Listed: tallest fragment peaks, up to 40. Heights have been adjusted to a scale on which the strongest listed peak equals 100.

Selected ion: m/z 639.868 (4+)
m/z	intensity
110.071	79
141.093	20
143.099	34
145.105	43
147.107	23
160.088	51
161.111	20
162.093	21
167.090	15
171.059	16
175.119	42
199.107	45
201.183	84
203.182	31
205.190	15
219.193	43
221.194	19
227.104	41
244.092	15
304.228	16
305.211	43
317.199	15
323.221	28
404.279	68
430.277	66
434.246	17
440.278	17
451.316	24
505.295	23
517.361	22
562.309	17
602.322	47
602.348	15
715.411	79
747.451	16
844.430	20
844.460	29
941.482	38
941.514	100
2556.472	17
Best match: [iTRAQ8plex]-VLTEK[iTRAQ8plex]ELGHPEIGDAIAR - 0.99
Chemical formula: C99[13C]14H190N30[15N]2O34
Cleavages seen: 9 of 17
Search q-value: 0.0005
Protein match: Farnesyl pyrophosphate synthase (Fdps, Q920E5)
Protein's organism: Mus musculus
Precursor neutral mass: 2555.443 Da
Ions assigned: y1 = 175.119; y4 = 430.277; y6 = 602.322; y7 = 715.411; y8 = 844.460; y9 = 941.514; b1 = 404.279; b2 = 517.361; b4 = 747.451; prec = 2556.472; internal GDA = 244.092; immonium H = 110.071; cleaved tag = 305.211

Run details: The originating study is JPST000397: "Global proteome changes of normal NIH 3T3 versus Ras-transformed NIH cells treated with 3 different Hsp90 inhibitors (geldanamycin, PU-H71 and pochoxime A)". Sample from Mus musculus. The sample: material: cultured fibroblast cells; time: 24 h treatment; medium: DMEM with 10% fetal bovine serum; mixed in run: normal NIH-3T3 and Ras-transformed NIH-3T3 cells treated with vehicle (DMSO), geldanamycin, PU-H71 or pochoxime A. Proteins were proteolysed with trypsin. Acquired on TripleTOF 5600.